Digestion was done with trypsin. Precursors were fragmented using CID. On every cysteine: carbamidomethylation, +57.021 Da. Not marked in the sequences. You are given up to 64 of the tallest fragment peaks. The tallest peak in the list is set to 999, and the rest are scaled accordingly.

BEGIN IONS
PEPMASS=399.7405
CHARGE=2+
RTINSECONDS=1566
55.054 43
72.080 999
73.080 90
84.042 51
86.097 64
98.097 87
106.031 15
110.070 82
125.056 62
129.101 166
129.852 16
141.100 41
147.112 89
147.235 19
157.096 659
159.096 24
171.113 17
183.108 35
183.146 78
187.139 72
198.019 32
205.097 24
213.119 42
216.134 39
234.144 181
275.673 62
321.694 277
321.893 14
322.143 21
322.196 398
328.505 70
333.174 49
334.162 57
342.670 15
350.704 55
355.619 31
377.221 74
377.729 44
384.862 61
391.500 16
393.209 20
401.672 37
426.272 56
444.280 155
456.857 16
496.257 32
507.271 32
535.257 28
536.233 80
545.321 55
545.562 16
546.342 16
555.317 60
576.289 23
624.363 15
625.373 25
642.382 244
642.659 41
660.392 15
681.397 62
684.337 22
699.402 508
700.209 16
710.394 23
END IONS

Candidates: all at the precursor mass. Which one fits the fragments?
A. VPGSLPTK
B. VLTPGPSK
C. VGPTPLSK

C fits best.

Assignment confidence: very strong, 99%
Annotated peaks: {"y1 +K": 147.112, "y2 +S": 234.144, "y4 +PL": 444.280, "y6 +PT": 642.382, "y6^2": 321.694, "y7 +G": 699.402, "b2 +VG": 157.096, "y2-H2O": 216.134, "y4-H2O": 426.272, "y6-H2O": 624.363, "y7-H2O": 681.397, "a2": 129.101, "imm. V": 72.080, "imm. L/I": 86.097}